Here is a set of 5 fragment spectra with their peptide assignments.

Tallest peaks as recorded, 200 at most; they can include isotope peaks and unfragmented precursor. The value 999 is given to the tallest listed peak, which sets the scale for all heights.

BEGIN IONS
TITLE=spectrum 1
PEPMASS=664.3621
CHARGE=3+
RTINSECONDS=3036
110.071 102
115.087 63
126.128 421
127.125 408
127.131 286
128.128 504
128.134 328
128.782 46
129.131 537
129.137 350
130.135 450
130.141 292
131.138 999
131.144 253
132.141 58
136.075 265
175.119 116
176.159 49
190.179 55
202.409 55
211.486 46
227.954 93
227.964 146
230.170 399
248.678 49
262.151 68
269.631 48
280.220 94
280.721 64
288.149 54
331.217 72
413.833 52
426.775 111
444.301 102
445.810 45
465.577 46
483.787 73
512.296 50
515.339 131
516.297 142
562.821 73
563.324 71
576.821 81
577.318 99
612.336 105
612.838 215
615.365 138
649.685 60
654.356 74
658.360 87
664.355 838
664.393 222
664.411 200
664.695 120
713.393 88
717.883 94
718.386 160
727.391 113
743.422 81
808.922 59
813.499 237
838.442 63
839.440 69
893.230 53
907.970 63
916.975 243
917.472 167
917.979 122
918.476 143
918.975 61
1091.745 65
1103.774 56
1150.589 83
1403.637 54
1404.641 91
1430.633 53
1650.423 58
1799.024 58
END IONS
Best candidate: [TMT6plex]-K[TMT6plex]YESGEATQYISR isolated at M+1
Certainty: 0.99
Competing matches: n/a
Modified residues: a TMT 6/10/11-plex tag on the N-terminus and a TMT 6/10/11-plex tag on K1; Protein match: Pescadillo homolog (CG4364, Q9VL96); Measured neutral mass: 1990.064 Da (M+1 peak)
Assignments: tag reporter (131.138); tag reporter (129.131); tag reporter (128.128); tag reporter (130.135); tag reporter (126.128); tag reporter (127.125); tag ion (230.170); tag reporter (129.137); tag reporter (128.134); tag reporter (130.141); tag reporter (127.131); imm. Y (136.075); tag reporter (131.144); b7^2 iso1 (612.838); b9-NH3^2 (718.386); y1 (175.119); b7^2 (612.336); b6^2 iso1 (577.318); b9-H2O^2 (717.883); y12 iso1 (1404.641); b6^2 (576.821); b8-NH3^2 (654.356); b4^2 (483.787); y7 iso1 (839.440); y2 (262.151); y7 (838.442); tag reporter iso1 (132.141); y12 (1403.637); b5^2 (512.296)

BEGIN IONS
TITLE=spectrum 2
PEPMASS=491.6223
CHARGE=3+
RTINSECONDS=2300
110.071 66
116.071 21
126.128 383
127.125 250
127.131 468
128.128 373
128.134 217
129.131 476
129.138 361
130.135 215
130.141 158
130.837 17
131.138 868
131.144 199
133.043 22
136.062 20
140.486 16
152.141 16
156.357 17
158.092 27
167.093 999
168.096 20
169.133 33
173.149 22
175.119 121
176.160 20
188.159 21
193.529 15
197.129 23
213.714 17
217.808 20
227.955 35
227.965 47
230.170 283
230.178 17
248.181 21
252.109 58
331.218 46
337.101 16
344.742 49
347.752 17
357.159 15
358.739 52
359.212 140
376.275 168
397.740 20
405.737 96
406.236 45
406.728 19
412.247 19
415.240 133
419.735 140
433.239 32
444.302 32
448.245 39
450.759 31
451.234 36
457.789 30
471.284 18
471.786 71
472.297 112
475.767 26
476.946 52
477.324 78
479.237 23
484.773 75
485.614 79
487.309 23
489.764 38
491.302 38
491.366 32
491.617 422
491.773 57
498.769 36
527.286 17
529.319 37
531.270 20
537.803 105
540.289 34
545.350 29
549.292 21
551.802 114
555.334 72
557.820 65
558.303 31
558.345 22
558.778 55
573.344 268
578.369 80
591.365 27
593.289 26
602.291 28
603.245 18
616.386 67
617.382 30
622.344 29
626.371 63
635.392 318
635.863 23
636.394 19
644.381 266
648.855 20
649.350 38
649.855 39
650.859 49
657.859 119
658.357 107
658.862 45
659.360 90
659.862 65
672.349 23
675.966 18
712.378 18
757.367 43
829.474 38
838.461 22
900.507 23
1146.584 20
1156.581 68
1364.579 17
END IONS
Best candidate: [TMT6plex]-ELTAH[Carbamidomethyl]GTTK[TMT6plex]
Certainty: 0.90
Competing matches: n/a
Modified residues: a TMT 6/10/11-plex tag on the N-terminus, carbamidomethylation on H5 and a TMT 6/10/11-plex tag on K9; Protein match: Kinesin-like protein (pav, Q8SXT9); Measured neutral mass: 1471.845 Da
Assignments: tag reporter (131.138); tag reporter (129.131); tag reporter (127.131); precursor^3 (491.617); tag reporter (126.128); tag reporter (128.128); tag reporter (129.138); y4 (635.392); tag ion (230.170); b3 (573.344); b4 (644.381); tag reporter (127.125); tag reporter (128.134); tag reporter (130.135); tag reporter (131.144); y1 (376.275); tag reporter (130.141); b1 (359.212); b5^2 (419.735); y5^2 (415.240); b2 (472.297); y3 (578.369); precursor-H2O^3 (485.614); y2 (477.324); b3-H2O (555.334); a4 (616.386); imm. H (110.071); y8^2 (557.820); b4-H2O (626.371); internal H[Carbamidomethyl]G (252.109); a1 (331.218); b6^2 (448.245); b7-H2O^2 (489.764); y5 (829.474); b7^2 (498.769); b8-H2O^2 (540.289); a2 (444.302); y6^2 (450.759); y4-H2O (617.382); a3 (545.350); y6 (900.507); b5 (838.461); b8^2 (549.292); y4 iso1 (636.394); y5-NH3^2 (406.728)

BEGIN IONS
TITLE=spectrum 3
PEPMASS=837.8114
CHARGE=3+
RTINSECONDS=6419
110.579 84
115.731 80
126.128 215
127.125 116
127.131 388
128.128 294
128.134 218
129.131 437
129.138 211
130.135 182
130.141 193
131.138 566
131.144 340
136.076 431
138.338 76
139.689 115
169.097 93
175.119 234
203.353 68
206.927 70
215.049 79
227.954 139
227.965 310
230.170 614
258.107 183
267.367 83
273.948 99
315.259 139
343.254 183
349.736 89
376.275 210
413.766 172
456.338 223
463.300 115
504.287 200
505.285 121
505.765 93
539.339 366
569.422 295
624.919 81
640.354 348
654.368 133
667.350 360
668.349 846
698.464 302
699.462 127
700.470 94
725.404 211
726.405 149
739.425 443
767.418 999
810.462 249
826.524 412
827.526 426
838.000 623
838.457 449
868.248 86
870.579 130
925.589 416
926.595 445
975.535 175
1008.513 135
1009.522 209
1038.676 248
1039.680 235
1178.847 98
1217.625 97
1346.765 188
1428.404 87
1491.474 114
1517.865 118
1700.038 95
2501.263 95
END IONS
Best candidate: [TMT6plex]-LLLEQVLLYTSPADADYK[TMT6plex] isolated at M+1
Certainty: 0.99
Competing matches: n/a
Modified residues: a TMT 6/10/11-plex tag on the N-terminus and a TMT 6/10/11-plex tag on K18; Protein match: LD03170p (RhoGEF4, Q9VS45); Measured neutral mass: 2510.412 Da (M+1 peak)
Assignments: tag ion (230.170); tag reporter (131.138); b6 iso1 (926.595); tag reporter (129.131); imm. Y (136.076); b5 iso1 (827.526); b6 (925.589); b5 (826.524); tag reporter (127.131); y2 (539.339); tag reporter (131.144); b4 (698.464); b3 (569.422); tag reporter (128.128); b7 (1038.676); b7 iso1 (1039.680); b2 (456.338); tag reporter (128.134); tag reporter (126.128); y4 (725.404); tag reporter (129.138); y1 (376.275); y7 iso1 (1009.522); tag reporter (130.141); internal ADA (258.107); b1 (343.254); tag reporter (130.135); y4 iso1 (726.405); a1 (315.259); y7 (1008.513); y3 (654.368); b4 iso1 (699.462); tag reporter (127.125); b4 iso2 (700.470)

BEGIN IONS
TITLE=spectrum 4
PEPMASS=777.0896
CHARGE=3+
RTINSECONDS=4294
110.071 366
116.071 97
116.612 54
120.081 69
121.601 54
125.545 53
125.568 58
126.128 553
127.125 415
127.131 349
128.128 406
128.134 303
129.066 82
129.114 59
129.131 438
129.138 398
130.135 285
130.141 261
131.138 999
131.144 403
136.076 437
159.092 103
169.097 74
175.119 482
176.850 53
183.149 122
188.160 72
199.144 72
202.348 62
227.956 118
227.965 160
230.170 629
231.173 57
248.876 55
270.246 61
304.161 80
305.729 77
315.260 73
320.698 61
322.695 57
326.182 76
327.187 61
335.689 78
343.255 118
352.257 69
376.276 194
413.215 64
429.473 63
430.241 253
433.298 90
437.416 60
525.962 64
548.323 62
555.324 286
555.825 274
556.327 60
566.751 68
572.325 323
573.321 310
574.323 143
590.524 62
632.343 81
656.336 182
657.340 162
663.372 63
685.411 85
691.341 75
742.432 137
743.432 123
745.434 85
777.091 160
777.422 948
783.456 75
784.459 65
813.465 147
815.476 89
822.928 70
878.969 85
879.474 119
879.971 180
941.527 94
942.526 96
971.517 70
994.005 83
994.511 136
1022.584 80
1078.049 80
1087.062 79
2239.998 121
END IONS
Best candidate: [TMT6plex]-INDIGAQYDALIRPESPAR isolated at M+1
Certainty: 0.99
Competing matches: n/a
Modified residues: a TMT 6/10/11-plex tag on the N-terminus; Protein match: Short stop, isoform H (shot, A1Z9J3); Measured neutral mass: 2328.247 Da (M+1 peak)
Assignments: tag reporter (131.138); tag ion (230.170); tag reporter (126.128); y1 (175.119); tag reporter (129.131); imm. Y (136.076); tag reporter (127.125); tag reporter (128.128); tag reporter (131.144); tag reporter (129.138); tag reporter (127.131); b3 (572.325); tag reporter (128.134); y10^2 (555.324); tag reporter (130.135); y10^2 iso1 (555.825); tag reporter (130.141); y4 (430.241); y6 (656.336); y16^2 iso2 (879.971); y6 iso1 (657.340); b6 (813.465); b5 (742.432); b5 iso1 (743.432); y16^2 iso1 (879.474); b1 (343.255); b7 iso1 (942.526); b7 (941.527); y16^2 (878.969); b4 (685.411); y3-NH3 (326.182); a1 (315.260); y4-NH3 (413.215); y10^2 iso2 (556.327); imm. R (129.114); tag ion iso1 (231.173)

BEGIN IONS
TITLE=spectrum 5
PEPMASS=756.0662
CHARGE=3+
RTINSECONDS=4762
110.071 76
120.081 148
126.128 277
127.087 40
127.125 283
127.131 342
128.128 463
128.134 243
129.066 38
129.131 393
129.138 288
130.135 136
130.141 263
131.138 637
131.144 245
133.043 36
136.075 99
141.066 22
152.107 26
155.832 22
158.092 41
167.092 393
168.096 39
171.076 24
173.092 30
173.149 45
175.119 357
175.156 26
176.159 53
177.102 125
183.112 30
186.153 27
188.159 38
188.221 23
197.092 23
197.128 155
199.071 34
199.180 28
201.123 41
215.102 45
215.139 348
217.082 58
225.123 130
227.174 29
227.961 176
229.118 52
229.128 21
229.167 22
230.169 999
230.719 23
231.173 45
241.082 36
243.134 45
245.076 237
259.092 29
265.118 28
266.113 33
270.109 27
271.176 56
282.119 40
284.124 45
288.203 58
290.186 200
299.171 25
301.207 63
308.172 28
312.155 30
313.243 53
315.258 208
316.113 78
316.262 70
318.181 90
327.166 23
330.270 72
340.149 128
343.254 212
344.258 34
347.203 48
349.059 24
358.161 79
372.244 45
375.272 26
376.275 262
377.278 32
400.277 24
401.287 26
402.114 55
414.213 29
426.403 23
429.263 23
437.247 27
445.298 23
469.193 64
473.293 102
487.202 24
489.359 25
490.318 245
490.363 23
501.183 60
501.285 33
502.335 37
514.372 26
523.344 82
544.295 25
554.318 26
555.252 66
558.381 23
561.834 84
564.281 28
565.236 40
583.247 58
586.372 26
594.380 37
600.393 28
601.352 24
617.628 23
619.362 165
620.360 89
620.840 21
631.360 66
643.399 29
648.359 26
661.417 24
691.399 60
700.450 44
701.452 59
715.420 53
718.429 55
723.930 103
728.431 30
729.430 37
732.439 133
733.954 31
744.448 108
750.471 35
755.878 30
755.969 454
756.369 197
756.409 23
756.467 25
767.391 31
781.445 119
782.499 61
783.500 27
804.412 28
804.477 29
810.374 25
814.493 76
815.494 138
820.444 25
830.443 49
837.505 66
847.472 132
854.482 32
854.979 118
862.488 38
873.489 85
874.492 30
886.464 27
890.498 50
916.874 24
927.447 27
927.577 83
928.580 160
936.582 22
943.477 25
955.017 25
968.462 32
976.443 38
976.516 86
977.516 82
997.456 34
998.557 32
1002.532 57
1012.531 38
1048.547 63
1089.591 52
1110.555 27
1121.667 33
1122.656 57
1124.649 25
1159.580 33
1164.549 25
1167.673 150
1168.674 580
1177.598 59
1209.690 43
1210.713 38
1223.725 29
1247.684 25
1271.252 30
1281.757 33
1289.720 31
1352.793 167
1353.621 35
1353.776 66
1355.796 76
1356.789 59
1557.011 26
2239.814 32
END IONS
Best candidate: ELDEAFDK[TMT6plex]IEDLENK[TMT6plex]
Certainty: 0.99
Competing matches: n/a
Modified residues: a TMT 6/10/11-plex tag on K8 and a TMT 6/10/11-plex tag on K15; Protein match: Myosin heavy chain, non-muscle (zip, Q99323); Measured neutral mass: 2265.177 Da
Assignments: tag ion (230.169); tag reporter (131.138); tag reporter (128.128); tag reporter (129.131); a2 (215.139); tag reporter (127.131); tag reporter (129.138); tag reporter (127.125); tag reporter (126.128); tag reporter (130.141); y1 (376.275); tag reporter (131.144); y2 (490.318); tag reporter (128.134); y3 (619.362); imm. F (120.081); tag reporter (130.135); y4 (732.439); y5 (847.472); b2-H2O (225.123); b3-H2O (340.149); y9^2 (781.445); y10^2 (854.979); y8^2 (723.930); y2-NH3 (473.293); internal FDK[TMT6plex] (620.360); y6 (976.516); y6 iso1 (977.516); b3 (358.161); internal DEA (316.113); b4-H2O (469.193); internal AFDK[TMT6plex] (691.399); b8 (1177.598); y4-NH3 (715.420); y7 (1089.591); y11^2 (890.498); y5-NH3 (830.443); tag ion iso1 (231.173); b2 (243.134); y13^2 (1012.531); b8-H2O (1159.580); y1 iso1 (377.278); internal K[TMT6plex]IE (600.393); internal DK[TMT6plex]I (586.372); y12^2 (955.017); y3-H2O (601.352); b4 (487.202)

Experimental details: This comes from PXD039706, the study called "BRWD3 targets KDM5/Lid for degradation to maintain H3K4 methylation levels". The biological source of the sample is Drosophila melanogaster. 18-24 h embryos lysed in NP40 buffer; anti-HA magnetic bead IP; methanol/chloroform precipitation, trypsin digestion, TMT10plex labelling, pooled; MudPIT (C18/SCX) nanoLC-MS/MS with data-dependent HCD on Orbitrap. Sample details: material: embryos; time: 18-24 h after egg laying; extract: anti-HA immunoprecipitation; mixed conditions: BRWD3-HA IP and Oregon-R control IP, 3 replicates each. Protease: trypsin. Acquisition details: instrument Orbitrap Fusion, fragmentation HCD.